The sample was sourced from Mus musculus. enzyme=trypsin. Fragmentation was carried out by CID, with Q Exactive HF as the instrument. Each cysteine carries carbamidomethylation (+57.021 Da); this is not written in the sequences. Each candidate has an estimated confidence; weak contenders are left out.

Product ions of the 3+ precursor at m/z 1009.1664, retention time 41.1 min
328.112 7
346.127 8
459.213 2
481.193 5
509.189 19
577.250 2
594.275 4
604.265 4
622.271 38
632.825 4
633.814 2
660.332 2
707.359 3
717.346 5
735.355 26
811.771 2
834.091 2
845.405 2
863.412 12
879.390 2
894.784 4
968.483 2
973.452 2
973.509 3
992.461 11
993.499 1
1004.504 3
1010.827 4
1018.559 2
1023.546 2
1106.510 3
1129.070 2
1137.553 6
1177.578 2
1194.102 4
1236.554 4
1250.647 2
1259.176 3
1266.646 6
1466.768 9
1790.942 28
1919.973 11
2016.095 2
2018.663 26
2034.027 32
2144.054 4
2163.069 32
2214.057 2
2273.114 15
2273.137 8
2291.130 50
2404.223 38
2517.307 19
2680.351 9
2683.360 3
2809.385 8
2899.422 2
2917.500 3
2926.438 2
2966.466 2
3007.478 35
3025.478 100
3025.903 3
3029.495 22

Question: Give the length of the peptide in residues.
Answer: Number of residues: 25.

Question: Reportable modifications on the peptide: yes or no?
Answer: None to report.

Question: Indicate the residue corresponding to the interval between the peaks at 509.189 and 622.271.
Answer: The two peaks differ by 113.082; this matches leucine or isoleucine (L/I), residue mass 113.084.

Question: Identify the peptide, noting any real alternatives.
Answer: DTEYLLQENEPNLSLDQHLLEDLQR
Assignment confidence: high
Alternatives: none

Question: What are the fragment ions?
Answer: 328.112 is b3-H2O; 346.127 is b3; 481.193 is a4; 509.189 is b4; 594.275 is a5; 604.265 is b5-H2O; 622.271 is b5; 633.814 is y10^2; 660.332 is y5; 707.359 is a6; 717.346 is b6-H2O; 735.355 is b6; 845.405 is b7-H2O; 863.412 is b7; 992.461 is b8; 1023.546 is y8; 1106.510 is b9; 1137.553 is y19-NH3^2; 1194.102 is y20-NH3^2; 1250.647 is y21-NH3^2; 1259.176 is y21^2; 1266.646 is y10; 1466.768 is y12; 1790.942 is y15; 1919.973 is y16; 2034.027 is y17; 2163.069 is y18; 2273.114 is y19-H2O; 2291.130 is y19; 2404.223 is y20; 2517.307 is y21; 2680.351 is y22; 2809.385 is y23; 3025.478 is precursor